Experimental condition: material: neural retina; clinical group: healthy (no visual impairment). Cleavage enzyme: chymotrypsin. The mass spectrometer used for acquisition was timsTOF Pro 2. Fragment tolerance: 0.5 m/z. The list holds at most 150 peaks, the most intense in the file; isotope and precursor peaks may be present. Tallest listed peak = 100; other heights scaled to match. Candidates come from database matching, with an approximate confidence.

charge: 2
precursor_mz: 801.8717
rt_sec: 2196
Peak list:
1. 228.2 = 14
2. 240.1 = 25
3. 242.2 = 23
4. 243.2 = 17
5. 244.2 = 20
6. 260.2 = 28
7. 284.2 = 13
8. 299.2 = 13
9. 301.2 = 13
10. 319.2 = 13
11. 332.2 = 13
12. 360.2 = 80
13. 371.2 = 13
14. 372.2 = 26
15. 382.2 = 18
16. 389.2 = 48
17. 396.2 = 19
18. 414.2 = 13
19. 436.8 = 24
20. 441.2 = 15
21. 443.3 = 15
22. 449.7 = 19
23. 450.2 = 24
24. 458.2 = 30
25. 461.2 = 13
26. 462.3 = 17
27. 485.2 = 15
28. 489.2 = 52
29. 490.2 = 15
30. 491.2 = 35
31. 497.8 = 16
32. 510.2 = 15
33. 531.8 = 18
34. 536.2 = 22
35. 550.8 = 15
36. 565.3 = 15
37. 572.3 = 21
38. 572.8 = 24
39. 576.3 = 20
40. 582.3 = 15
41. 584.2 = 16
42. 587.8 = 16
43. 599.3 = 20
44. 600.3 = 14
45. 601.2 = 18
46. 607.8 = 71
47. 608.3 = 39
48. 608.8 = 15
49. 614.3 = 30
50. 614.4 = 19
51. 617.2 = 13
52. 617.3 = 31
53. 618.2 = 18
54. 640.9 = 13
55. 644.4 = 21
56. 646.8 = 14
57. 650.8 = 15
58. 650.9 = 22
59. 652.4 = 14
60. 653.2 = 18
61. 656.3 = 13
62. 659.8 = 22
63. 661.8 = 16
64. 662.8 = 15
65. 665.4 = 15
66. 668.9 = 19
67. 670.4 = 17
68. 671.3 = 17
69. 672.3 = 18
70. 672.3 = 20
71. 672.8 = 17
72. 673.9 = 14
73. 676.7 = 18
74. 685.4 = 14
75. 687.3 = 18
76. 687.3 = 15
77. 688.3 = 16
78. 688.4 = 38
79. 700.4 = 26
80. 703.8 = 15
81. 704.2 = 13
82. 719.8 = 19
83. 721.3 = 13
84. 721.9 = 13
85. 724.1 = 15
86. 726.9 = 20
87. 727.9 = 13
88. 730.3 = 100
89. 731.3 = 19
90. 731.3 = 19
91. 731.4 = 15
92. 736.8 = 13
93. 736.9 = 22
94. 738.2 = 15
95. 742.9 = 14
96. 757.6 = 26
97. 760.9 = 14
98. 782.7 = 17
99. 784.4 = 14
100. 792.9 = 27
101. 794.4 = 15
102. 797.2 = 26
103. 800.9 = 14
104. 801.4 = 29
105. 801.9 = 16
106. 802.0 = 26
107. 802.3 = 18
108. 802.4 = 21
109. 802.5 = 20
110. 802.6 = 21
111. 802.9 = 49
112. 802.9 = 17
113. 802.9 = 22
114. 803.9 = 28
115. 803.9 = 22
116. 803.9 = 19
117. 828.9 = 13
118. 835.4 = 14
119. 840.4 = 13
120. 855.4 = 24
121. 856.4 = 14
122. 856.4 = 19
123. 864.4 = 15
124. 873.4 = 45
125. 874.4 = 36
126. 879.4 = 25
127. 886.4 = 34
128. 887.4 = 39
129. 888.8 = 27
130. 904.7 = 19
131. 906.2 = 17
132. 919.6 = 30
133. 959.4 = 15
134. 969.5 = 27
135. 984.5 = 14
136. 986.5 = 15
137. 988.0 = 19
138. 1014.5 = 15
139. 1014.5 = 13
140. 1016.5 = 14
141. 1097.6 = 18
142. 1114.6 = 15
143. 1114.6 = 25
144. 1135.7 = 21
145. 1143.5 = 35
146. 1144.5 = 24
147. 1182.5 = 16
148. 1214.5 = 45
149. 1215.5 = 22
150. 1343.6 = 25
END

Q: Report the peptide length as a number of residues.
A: A total of 13 residues.

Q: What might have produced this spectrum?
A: [+42.0106]-GEMEQLRQEAEQL
Confidence: high, 99%

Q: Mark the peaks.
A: 242.2 = y_2-H2O, 260.2 = y_2, 332.2 = a_3, 360.2 = b_3, 371.2 = y_3-H2O, 372.2 = y_3-NH3, 389.2 = y_3, 443.3 = y_4-NH3, 461.2 = a_4, 489.2 = b_4, 490.2 = b_4 isotope, 572.3 = y_5-NH3 or b_9^2, 599.3 = b_5-H2O, 607.8 = b_10^2, 617.3 = b_5, 730.3 = b_6, 731.3 = b_6 isotope, 792.9 = precursor-H2O^2, 873.4 = y_7, 886.4 = b_7, 1014.5 = b_8, 1114.6 = y_9, 1143.5 = b_9, 1144.5 = b_9 isotope, 1214.5 = b_10, 1215.5 = b_10 isotope, 1343.6 = b_11